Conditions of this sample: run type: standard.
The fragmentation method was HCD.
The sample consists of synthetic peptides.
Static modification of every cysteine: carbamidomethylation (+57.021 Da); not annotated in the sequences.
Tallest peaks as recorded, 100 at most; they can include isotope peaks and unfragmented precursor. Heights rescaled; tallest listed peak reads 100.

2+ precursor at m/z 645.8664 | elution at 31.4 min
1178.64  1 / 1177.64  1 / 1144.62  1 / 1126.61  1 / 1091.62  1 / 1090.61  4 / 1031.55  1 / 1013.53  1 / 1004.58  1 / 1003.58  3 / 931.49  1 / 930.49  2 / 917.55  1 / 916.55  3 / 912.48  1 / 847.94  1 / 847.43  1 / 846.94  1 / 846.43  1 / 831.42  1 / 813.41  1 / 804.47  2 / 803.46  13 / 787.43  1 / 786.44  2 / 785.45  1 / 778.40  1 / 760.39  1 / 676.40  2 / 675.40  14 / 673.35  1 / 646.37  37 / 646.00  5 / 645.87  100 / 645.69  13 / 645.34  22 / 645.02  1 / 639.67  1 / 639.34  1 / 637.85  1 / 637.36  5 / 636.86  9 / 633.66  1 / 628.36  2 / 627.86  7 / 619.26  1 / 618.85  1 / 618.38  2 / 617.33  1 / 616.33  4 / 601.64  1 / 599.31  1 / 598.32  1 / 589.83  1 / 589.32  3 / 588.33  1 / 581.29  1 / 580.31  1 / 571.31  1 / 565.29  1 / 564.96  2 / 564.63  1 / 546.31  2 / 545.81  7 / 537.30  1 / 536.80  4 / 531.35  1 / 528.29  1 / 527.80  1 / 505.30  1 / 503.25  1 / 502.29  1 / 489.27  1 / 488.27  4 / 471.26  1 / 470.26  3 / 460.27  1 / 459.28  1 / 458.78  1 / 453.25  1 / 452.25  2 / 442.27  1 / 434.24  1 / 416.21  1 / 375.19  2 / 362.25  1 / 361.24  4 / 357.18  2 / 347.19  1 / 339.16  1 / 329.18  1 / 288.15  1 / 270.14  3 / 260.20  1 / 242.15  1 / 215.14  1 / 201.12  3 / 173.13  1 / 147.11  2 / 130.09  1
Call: LSSSLQGSAVTLK
Probability correct: 99%
Could also be: none
Precursor error: -0.6 ppm | Backbone bonds with an ion: 12 of 12 | Stretches of unproven order: none
Peak annotations:
- 130.09: y1-NH3
- 147.11: y1
- 173.13: a2
- 201.12: b2
- 215.14: TL internal
- 242.15: LQ internal
- 260.20: y2
- 270.14: b3-H2O
- 288.15: b3
- 329.18: SLQ internal
- 347.19: a4
- 357.18: b4-H2O
- 361.24: y3
- 362.25: y3 isotope
- 375.19: b4
- 416.21: SSLQ internal
- 458.78: y9²⁺
- 459.28: y9²⁺ isotope
- 470.26: b5-H2O
- 471.26: b5-H2O isotope
- 488.27: b5
- 489.27: b5 isotope
- 502.29: y10²⁺
- 531.35: y5
- 536.80: y11-H2O²⁺
- 537.30: y11-H2O²⁺ isotope
- 545.81: y11²⁺
- 546.31: y11²⁺ isotope
- 580.31: y12-H2O²⁺
- 588.33: a6
- 589.32: y12²⁺
- 589.83: y12²⁺ isotope
- 598.32: b6-H2O
- 599.31: b6-NH3
- 616.33: b6
- 617.33: b6 isotope
- 618.38: y6
- 636.86: prec-H2O²⁺
- 637.36: prec-H2O²⁺ isotope
- 645.87: prec²⁺
- 646.37: prec²⁺ isotope
- 673.35: b7
- 675.40: y7
- 676.40: y7 isotope
- 760.39: b8
- 785.45: y8-H2O
- 786.44: y8-NH3
- 803.46: y8
- 804.47: y8 isotope
- 813.41: b9-H2O
- 831.42: b9
- 912.48: b10-H2O
- 916.55: y9
- 917.55: y9 isotope
- 930.49: b10
- 931.49: b10 isotope
- 1003.58: y10
- 1004.58: y10 isotope
- 1013.53: b11-H2O
- 1090.61: y11
- 1091.62: y11 isotope
- 1126.61: b12-H2O
- 1144.62: b12
- 1177.64: y12
- 1178.64: y12 isotope